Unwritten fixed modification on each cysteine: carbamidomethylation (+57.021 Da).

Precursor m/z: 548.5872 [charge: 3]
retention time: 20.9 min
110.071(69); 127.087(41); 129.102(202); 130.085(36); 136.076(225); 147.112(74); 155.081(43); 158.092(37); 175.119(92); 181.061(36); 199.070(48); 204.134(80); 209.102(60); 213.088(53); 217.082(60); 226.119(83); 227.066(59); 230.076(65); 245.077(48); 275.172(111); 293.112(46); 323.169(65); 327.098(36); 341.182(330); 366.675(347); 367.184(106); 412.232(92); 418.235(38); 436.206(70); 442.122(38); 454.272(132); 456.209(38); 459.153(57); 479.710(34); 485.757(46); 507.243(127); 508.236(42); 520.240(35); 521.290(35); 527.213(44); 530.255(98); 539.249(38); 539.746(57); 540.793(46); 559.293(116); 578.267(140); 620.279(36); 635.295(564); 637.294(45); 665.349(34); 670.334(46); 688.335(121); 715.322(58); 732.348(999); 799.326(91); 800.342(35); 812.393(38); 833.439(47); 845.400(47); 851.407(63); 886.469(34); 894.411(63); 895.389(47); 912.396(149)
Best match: GGDNDPDKIPGAACTR (99%)
Molecular formula: C65H106N22O26S
Matched intensity: 57%
Precursor neutral mass: 1642.740 Da
What each peak is:
127.09 → PG-CO internal
155.08 → PG internal
158.09 → y1-NH3
175.12 → y1
213.09 → DP internal
226.12 → PGA internal
230.08 → b3
327.10 → b4-NH3
341.18 → PDK internal
366.68 → y7²⁺
436.21 → y3
442.12 → b5-NH3
456.21 → DPDK internal
459.15 → b5
507.24 → y4
578.27 → y5
635.30 → y6
715.32 → y7-NH3
732.35 → y7
799.33 → b8
894.41 → b9-H2O
895.39 → b9-NH3
912.40 → b9

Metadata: Trophosome proteins extracted, separated by SDS-PAGE, in-gel trypsin digested; LC-MS/MS on LTQ Orbitrap; Mascot search against host and symbiont databases, emPAI quantitation. The enzyme used for digestion was trypsin. Analysis was carried out on LTQ Orbitrap.